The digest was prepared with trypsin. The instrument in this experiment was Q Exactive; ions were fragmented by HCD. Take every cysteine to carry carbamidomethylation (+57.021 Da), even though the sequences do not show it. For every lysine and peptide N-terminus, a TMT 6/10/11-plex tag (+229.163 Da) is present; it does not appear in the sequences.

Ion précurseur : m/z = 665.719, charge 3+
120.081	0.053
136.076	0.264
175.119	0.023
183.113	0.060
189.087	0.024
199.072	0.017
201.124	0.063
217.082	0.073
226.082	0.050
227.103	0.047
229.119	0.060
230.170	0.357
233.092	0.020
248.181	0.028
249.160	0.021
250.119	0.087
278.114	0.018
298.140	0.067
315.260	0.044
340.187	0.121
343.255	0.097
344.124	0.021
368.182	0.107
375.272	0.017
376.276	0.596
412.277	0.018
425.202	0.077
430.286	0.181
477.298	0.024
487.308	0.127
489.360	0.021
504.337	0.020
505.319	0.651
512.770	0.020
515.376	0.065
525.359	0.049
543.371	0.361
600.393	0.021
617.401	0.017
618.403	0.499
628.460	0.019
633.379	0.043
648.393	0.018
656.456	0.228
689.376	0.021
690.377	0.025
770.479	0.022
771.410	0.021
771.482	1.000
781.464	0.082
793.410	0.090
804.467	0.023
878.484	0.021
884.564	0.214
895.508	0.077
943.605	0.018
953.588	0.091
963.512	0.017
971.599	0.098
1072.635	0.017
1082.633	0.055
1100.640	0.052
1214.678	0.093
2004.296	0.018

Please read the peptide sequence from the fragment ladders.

The neutral mass is 1994.135 Da for the 3+ precursor at m/z 665.719.

y series | from C-terminus | start H2O + H+ (19.018):
y1 376.276: +357.258 = K(+229.16)
y2 505.319: +129.043 = E
y3 618.403: +113.084 = L/I
y4 781.464: +163.061 = Y
y5 895.508: +114.044 = N
Last y ion to MH+: 1099.63 = unidentified residues

b series, read from the N-terminus, starting from a proton (1.007):
b1 343.255: +342.248 = L/I with the terminal +229.16
b2 430.286: +87.031 = S
b3 543.371: +113.085 = L/I
b4 656.456: +113.085 = L/I
b5 771.482: +115.026 = D
b6 884.564: +113.082 = L/I
b7 971.599: +87.035 = S
b8 1100.640: +129.041 = E
b9 1214.678: +114.038 = N

It matches LSILDLSENYLEK, which is 1994.134 Da by calculation. The steps do not tell L from I, so the letters chosen there are not shown by the ladders.

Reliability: 99%
Identified fragments:
Y immonium: 136.08
internal SI-H2O: 183.11
internal SE-CO: 189.09
internal SE-H2O: 199.07
internal SI: 201.12
internal SE: 217.08
internal LD: 229.12
intact tag: 230.17
internal NY-CO: 250.12
internal NY: 278.11
a1: 315.26
b1: 343.26
y1: 376.28
b2-H2O: 412.28
b2: 430.29
y2-H2O: 487.31
y2: 505.32
a3: 515.38
b3-H2O: 525.36
b3: 543.37
y3-H2O: 600.39
y3: 618.40
a4: 628.46
b4: 656.46
b5: 771.48
y4: 781.46
y5-NH3: 878.48
b6: 884.56
y5: 895.51
a7: 943.61
b7-H2O: 953.59
b7: 971.60
b8-H2O: 1082.63
b8: 1100.64
b9: 1214.68